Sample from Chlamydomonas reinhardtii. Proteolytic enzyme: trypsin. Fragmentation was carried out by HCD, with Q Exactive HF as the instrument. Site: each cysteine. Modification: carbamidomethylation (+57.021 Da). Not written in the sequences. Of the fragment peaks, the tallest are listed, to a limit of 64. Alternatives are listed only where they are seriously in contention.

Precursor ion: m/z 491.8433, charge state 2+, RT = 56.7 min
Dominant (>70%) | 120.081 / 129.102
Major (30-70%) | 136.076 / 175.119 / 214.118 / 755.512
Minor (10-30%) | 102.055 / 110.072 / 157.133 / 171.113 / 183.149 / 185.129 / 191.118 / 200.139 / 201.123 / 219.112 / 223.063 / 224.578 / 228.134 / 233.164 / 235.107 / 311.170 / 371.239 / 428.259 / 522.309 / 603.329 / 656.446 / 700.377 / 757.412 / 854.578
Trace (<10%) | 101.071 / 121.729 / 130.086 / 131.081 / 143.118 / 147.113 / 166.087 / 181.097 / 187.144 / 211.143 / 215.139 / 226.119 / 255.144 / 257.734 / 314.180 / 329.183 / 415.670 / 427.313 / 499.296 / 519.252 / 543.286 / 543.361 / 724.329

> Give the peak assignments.
y(7) 755.51, y(1) 175.12, y(6) 656.45, y(8) 854.58, y(3)-NH3 314.18, y(5) 543.36, b(2)-NH3 211.14

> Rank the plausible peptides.
1) KVVLLVGVR 0.99
Probably mixed in: NLTIDGVPR [z=2] - b(2) 228.13, b(3) 329.18, y(3) 371.24, y(4) 428.26, y(5) 543.29